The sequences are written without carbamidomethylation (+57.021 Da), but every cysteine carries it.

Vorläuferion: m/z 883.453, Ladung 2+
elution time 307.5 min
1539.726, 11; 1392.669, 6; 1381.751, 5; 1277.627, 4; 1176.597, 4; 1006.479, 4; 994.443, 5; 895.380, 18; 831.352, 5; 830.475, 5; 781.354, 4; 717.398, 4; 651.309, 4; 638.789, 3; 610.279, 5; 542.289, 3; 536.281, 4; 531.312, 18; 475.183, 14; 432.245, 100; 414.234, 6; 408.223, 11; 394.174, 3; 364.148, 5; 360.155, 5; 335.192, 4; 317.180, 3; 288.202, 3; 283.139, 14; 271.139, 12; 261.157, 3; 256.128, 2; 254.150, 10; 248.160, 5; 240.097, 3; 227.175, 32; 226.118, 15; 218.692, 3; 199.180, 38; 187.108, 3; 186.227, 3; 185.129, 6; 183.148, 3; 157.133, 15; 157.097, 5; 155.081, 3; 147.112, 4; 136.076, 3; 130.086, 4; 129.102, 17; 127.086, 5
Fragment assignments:
- y1-18, 129.102
- y1-17, 130.086
- y1, 147.112
- a2, 199.180
- b2, 227.175
- y2, 248.160
- int(LF), 261.157
- y3-18, 317.180
- y3, 335.192
- int(FDT), 364.148
- y4-18, 414.234
- y4, 432.245
- y5, 531.312
- y6, 717.398
- y7, 830.475
- y11, 1176.597
- y12, 1277.627
- y13, 1392.669
- y14, 1539.726
Interpretation: ILFDTGSSDLWVPSTK
Probability correct: 99%
Bond coverage: 11 of 15 | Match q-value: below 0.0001 | Protein: Peptidase A1 domain-containing protein (TRIADDRAFT_36922, B3RK44) | Observed mass: 1764.891 Da | Stretches of unproven order: G6-D9

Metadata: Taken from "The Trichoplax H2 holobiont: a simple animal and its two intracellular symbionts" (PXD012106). The specimen is from Trichoplax sp. H2. Peptides were produced with trypsin as the protease. Setup: Q Exactive, HCD.